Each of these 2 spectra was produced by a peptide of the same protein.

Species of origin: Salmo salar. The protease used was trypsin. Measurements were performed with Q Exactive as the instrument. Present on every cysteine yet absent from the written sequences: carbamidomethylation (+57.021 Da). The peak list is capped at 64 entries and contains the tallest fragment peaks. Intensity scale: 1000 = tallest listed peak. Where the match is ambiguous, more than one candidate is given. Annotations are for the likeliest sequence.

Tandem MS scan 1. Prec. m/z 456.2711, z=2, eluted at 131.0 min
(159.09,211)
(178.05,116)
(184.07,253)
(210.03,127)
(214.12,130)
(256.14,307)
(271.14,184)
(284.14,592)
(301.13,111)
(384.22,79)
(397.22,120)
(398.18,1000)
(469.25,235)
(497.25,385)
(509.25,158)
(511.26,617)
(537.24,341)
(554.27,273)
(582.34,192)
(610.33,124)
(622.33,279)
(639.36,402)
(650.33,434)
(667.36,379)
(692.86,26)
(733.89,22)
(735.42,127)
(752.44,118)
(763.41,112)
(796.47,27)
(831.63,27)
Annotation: 159.09 -> imm. W, 271.14 -> int NVG, 384.22 -> int NVGL, 397.22 -> b3, 398.18 -> int PWN, 497.25 -> int PWNV, 511.26 -> b4, 554.27 -> int PWNVG, 582.34 -> a5, 610.33 -> b5, 639.36 -> a6, 650.33 -> b6-NH3, 667.36 -> b6, 763.41 -> b7-NH3
Best candidate: LPWNVGLL (very likely)

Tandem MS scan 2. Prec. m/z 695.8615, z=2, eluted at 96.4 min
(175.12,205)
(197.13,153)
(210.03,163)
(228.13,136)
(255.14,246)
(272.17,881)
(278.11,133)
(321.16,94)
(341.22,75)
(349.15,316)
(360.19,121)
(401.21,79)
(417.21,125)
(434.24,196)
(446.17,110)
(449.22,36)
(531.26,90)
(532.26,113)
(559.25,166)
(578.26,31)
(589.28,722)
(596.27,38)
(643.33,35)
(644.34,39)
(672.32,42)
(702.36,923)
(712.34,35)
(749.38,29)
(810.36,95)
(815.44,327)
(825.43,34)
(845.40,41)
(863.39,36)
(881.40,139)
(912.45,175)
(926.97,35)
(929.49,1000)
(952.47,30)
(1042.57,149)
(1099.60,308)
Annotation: 175.12 -> y1, 228.13 -> int IN, 255.14 -> y2-NH3, 272.17 -> y2, 278.11 -> int GYG, 321.16 -> a4, 341.22 -> int INI, 349.15 -> b4, 401.21 -> y3, 532.26 -> y4, 559.25 -> b6-NH3, 589.28 -> y5, 702.36 -> y6, 815.44 -> y7, 912.45 -> y8-NH3, 929.49 -> y8, 1042.57 -> y9, 1099.60 -> y10
Best candidate: AGYGINILGMEPR (near certain)

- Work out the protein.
  Complement component C9 (c9, A0A1S3LT49).

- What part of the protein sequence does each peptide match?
  AGYGINILGMEPR (161-173), LPWNVGLL (200-207).

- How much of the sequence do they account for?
  The peptides include 21 of the 602 residues of the protein (3%).